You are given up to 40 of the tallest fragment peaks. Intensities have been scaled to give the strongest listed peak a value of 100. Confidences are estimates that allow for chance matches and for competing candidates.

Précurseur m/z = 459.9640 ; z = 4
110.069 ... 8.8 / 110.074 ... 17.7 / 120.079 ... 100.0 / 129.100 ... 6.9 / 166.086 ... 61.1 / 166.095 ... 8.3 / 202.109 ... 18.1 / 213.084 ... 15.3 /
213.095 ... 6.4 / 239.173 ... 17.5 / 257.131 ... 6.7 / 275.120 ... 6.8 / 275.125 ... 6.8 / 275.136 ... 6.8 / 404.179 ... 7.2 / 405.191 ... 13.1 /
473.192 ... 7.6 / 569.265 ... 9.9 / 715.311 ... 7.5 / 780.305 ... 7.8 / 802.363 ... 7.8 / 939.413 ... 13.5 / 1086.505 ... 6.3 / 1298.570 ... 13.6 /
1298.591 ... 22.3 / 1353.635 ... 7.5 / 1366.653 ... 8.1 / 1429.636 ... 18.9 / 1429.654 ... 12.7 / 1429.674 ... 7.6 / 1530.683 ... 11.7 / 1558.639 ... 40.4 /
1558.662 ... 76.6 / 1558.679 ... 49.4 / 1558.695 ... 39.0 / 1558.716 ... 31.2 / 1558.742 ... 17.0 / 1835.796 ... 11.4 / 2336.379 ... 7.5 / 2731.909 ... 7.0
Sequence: KDFHHHHFPDMEIF
P(correct): 0.90
Theoretical neutral mass: 1835.8202 Da
Mass error: +3.6 ppm
Intensity explained: 42%
Protein: Carboxypeptidase D (CPD, O75976)
Organism: Homo sapiens
Measured neutral mass: 1835.827 Da
Order taken from the database: K1-H6, H7-F8, P9-D10
Fragment ions: 110.07 = imm(H), 120.08 = imm(F), 166.09 = y(1), 275.13 = internal-HH, 715.31 = b(11)^2, 802.36 = b(6), 1086.51 = b(8), 1298.59 = b(10), 1429.64 = b(11), 1558.66 = b(12)

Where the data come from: Derived from Homo sapiens. These peptides were analyzed without prior protease digestion. These spectra were measured on TripleTOF 5600.